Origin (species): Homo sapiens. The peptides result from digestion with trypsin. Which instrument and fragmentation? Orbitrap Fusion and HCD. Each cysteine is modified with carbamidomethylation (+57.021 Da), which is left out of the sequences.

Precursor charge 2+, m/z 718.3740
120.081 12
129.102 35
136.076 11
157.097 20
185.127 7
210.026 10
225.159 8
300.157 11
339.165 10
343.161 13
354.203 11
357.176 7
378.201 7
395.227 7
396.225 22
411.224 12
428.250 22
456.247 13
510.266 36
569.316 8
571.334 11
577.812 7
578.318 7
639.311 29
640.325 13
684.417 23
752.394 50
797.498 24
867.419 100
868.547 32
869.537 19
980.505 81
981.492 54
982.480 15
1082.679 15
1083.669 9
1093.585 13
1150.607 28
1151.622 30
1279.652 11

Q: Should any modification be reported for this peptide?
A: Affirmative: a heavy SILAC label on R13.

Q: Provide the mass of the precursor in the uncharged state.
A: Subtract 1.00728 from the m/z and multiply the result by 2: 1434.733 Da.

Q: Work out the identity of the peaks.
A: {"y1": 185.13, "y3": 396.23, "y4": 510.27, "y5": 639.31, "y6": 752.39, "y7": 867.42, "y8": 980.51, "y9": 1093.59, "y10": 1150.61, "y11": 1279.65, "y11++": 640.33, "b2": 157.10, "b4": 343.16, "b5": 456.25, "a2": 129.10, "a5": 428.25, "internal EGL": 300.16, "internal IEN-H2O": 339.17, "internal IEN": 357.18}

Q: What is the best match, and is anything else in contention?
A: GVEGLIDIENPNR[+10.0083]
Reliability: firm

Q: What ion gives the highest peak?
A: Ion: y7. m/z: 867.419. Corresponds to the last 7 residues (DIENPNR), charge 1+.

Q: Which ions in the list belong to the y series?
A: y1, y3, y4, y5, y6, y7, y8, y9, y10 and y11.